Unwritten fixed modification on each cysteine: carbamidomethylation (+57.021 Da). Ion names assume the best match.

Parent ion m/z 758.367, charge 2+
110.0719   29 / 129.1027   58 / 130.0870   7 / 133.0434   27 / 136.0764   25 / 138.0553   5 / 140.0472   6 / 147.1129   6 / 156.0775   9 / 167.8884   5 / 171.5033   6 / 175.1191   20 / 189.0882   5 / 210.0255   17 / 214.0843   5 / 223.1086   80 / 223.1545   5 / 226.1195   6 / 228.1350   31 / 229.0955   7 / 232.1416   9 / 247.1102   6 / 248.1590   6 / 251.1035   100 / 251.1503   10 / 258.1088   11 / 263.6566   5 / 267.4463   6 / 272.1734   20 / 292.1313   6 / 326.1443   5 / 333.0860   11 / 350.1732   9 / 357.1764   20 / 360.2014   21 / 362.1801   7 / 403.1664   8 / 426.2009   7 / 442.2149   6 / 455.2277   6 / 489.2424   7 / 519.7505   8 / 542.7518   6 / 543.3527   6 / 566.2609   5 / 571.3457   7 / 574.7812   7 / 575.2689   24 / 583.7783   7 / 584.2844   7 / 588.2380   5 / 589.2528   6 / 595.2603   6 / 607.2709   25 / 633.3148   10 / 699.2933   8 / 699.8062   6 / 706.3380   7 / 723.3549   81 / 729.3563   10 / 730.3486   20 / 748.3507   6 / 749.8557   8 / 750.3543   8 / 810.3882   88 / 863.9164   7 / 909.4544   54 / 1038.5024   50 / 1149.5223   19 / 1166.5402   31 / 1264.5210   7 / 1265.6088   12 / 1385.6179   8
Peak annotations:
- 251.1035: b2
- 810.3882: y7
- 723.3549: y6
- 223.1086: a2
- 909.4544: y8
- 1038.5024: y9
- 228.1350: internal VQ
- 1166.5402: y10
- 110.0719: immonium H
- 607.2709: b5
- 136.0764: immonium Y
- 575.2689: y10-NH3²⁺
- 360.2014: y3
- 357.1764: internal VQE
- 175.1191: y1
- 1149.5223: y10-NH3
- 1265.6088: y11
- 258.1088: internal QE
- 633.3148: y11²⁺
- 350.1732: b3
- 232.1416: y2
- 750.3543: parent-NH3²⁺ M+1
- 749.8557: parent-NH3²⁺
- 519.7505: y9²⁺
- 489.2424: y4
- 706.3380: b6
- 584.2844: y10²⁺ M+1
- 362.1801: y6²⁺
- 583.7783: y10²⁺
- 574.7812: y10-H2O²⁺
- 455.2277: y8²⁺
- 589.2528: b5-H2O
Call: SYVQEVSPHEQGR, near certain
Modified residues: none
Calculated monoisotopic mass: 1514.7114 Da
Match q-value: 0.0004
Source protein: Crk-like protein (NEMVEDRAFT_v1g233027, A7SCW1)
Measured neutral mass: 1514.719 Da
Order not shown by the fragments: S1-Y2, P8-H9

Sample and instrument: The sample was prepared from Nematostella vectensis. The sample: material: whole polyps (3 females pooled); strain: North Carolina population; treatment: control (20 °C, normal conditions). Proteins were proteolysed with trypsin. The fragmentation method was HCD, and the measurements were made on Q Exactive.